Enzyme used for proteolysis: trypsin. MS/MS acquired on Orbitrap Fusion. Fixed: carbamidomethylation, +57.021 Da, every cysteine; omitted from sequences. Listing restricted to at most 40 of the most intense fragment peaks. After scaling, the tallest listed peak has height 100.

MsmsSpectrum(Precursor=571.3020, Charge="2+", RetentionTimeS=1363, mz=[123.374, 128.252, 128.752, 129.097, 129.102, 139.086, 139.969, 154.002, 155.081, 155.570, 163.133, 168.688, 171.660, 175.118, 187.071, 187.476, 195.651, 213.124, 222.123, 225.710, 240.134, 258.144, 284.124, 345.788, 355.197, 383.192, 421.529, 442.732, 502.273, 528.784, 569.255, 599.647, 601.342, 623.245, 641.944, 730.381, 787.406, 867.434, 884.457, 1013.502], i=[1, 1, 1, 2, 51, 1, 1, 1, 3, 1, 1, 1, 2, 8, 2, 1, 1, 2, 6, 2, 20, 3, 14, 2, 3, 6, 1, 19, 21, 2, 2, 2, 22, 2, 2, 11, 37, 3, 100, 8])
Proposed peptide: KEPGEVGQAAR (confidence 0.99)
Chemical formula: C47H80N16O17
Calculated monoisotopic mass: 1140.5887 Da
Share of listed intensity explained: 76%
Fragment annotation: y9 884.457; y8 787.406; y6 601.342; y5 502.273; b2-H2O 240.134; y9²⁺ 442.732; EPG internal 284.124; y7 730.381; y1 175.118; y10 1013.502; PGEV internal 383.192; b2 258.144; y9-NH3 867.434; PG internal 155.081; b3 355.197; GE internal 187.071